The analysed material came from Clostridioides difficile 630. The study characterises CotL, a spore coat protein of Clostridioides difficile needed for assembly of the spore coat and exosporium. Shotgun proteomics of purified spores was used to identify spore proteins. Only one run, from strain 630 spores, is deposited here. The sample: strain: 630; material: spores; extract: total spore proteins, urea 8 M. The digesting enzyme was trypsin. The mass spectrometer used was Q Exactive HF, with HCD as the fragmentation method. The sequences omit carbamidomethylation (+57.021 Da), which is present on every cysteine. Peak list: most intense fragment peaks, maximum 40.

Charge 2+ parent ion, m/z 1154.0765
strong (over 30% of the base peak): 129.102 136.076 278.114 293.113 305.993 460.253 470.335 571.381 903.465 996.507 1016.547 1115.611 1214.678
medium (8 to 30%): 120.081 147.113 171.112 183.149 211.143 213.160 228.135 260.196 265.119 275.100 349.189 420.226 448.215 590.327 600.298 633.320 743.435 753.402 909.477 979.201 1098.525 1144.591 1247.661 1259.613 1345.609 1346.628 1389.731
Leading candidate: EYINDEDTIVVLCGDTPLIK (prob. 0.99)
Mods: only the fixed ones; Molecular formula: C101H163N23O36S; Theoretical neutral mass: 2306.1352 Da; Precursor error: +1.4 ppm; Intensity explained: 62%; Bond coverage: 10 of 19; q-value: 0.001; Observed mass: 2306.138 Da; Order taken from the database: E1-Y2, I3-I9, G14-D15, P17-L18
Marked peaks: y1-H2O 129.102 | immonium Y 136.076 | y1 147.113 | int. PL-CO 183.149 | int. PL 211.143 | int. IV 213.160 | int. IN 228.135 | y2 260.196 | a2 265.119 | b2-H2O 275.100 | b2 293.113 | y4 470.335 | y5 571.381 | y7 743.435 | y8 903.465 | y9 1016.547 | y10 1115.611 | y11 1214.678